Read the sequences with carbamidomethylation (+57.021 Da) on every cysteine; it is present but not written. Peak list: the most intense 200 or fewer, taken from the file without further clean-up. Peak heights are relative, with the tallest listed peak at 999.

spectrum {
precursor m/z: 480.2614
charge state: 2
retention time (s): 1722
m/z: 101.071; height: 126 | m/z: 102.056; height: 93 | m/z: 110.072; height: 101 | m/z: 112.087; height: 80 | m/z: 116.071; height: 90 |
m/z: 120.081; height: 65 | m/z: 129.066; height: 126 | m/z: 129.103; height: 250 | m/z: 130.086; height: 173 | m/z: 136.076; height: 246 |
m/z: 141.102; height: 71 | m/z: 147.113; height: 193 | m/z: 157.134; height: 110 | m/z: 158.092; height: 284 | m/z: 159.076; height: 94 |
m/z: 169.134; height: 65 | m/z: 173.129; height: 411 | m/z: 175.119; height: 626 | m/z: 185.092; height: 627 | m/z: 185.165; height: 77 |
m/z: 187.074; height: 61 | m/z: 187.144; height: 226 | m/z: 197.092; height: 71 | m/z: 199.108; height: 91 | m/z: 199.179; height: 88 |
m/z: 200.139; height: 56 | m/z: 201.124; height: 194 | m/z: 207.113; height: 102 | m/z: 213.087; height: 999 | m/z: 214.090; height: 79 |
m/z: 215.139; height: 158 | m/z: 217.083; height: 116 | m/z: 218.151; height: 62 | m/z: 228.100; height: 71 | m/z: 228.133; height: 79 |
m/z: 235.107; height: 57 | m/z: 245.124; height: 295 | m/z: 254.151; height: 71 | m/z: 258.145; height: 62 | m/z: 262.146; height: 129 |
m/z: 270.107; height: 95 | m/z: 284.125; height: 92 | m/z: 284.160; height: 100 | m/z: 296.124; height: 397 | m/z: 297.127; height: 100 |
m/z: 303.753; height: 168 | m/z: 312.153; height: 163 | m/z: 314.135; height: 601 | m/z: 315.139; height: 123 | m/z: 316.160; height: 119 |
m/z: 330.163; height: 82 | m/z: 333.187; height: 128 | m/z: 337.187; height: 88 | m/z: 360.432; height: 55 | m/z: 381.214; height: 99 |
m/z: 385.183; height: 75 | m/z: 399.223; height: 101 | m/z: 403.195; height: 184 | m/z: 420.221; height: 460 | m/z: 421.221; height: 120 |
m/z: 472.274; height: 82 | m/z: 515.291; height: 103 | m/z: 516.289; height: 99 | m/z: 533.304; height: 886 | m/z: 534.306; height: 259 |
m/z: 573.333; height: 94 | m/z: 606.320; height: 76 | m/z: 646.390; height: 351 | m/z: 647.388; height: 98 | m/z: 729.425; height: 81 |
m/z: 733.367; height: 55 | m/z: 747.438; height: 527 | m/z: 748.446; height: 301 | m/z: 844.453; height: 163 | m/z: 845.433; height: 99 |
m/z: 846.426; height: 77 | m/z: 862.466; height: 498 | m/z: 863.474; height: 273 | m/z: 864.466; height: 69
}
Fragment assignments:
mz,ion
112.087,immonium R-NH3
158.092,y1-NH3
159.076,internal SA
173.129,internal IS-CO
175.119,y1
185.092,a2
187.144,internal TI-CO
201.124,internal IS
213.087,b2
214.090,b2 iso1
215.139,internal TI
217.083,internal DT
245.124,y2-NH3
296.124,b3-H2O
297.127,b3-H2O iso1
314.135,b3
315.139,b3 iso1
316.160,y3-NH3
333.187,y3
403.195,y4-NH3
420.221,y4
421.221,y4 iso1
515.291,y5-H2O
533.304,y5
534.306,y5 iso1
646.390,y6
647.388,y6 iso1
729.425,y7-H2O
747.438,y7
748.446,y7 iso1
844.453,y8-H2O
845.433,y8-NH3
862.466,y8
863.474,y8 iso1
Call: PDTIISASR (confidence 99%)
Molecular formula: C40H70N12O15
Calculated mass: 958.5084 Da
Share of listed intensity explained: 69%
Backbone bonds with an ion: 7 of 8
From protein: Small ribosomal subunit protein RACK1 (Rack1, O18640)
Residues: 28-36
Precursor neutral mass: 958.508 Da
Peptide ends: one end was not made by the enzyme

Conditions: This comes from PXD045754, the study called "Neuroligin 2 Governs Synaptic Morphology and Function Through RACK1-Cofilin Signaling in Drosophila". Sample: Drosophila melanogaster. Sample details: extract: affinity pull-down. Proteins were digested with trypsin. Instrument = Q Exactive; fragmentation = HCD.